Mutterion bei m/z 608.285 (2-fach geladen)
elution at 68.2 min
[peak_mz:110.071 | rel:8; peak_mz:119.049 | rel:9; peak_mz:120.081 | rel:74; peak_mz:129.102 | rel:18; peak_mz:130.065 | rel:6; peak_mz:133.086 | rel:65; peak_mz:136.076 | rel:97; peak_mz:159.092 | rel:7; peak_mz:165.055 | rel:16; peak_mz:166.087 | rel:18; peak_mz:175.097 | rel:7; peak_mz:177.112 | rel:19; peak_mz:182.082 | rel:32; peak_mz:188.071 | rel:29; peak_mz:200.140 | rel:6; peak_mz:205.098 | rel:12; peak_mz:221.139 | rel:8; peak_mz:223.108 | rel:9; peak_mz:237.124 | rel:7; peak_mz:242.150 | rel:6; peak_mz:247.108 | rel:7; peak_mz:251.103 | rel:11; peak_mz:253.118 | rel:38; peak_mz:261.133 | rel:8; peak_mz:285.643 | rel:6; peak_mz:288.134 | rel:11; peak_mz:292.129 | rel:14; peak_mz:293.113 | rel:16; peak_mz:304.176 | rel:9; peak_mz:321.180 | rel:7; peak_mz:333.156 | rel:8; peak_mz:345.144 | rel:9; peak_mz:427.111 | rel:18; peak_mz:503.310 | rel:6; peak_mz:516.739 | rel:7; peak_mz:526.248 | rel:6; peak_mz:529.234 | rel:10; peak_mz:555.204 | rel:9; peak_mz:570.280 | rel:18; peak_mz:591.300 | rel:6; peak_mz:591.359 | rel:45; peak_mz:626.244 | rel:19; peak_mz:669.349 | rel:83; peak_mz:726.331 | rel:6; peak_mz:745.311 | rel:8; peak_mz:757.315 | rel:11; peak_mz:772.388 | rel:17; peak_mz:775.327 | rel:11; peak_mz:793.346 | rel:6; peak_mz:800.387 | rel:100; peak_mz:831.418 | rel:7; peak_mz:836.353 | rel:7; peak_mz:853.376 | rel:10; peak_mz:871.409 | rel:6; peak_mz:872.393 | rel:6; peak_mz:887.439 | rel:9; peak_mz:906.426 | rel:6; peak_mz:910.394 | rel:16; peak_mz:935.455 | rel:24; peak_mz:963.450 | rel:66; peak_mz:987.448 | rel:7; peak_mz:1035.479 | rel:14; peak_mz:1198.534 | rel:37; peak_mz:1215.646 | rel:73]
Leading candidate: FRHEVMYSF 99%
Modifications: none; Explained intensity: 48%; Source protein: Ubiquitin carboxyl-terminal hydrolase 20 (USP20, Q9Y2K6); Species: Homo sapiens; Observed mass: 1214.555 Da; Residues the ladder does not order: F1-R2
Annotation: 110.071 immonium H | 120.081 immonium F | 136.076 immonium Y | 166.087 y1 | 223.108 int(YS-CO) | 251.103 int(YS) | 253.118 y2 | 285.643 b4++ | 304.176 b2 | 516.739 b8-H2O++ | 570.280 b4 | 669.349 b5 | 757.315 y6-H2O | 772.388 a6 | 775.327 y6 | 800.387 b6 | 935.455 a7 | 963.450 b7

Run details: This sample is of Homo sapiens origin. Experimental condition: material: primary tumor tissue (colon); clinical group: colorectal adenocarcinoma; extract: HLA class I peptides (W6/32 immunoprecipitation). Protease: none. Acquired on Orbitrap Ascend.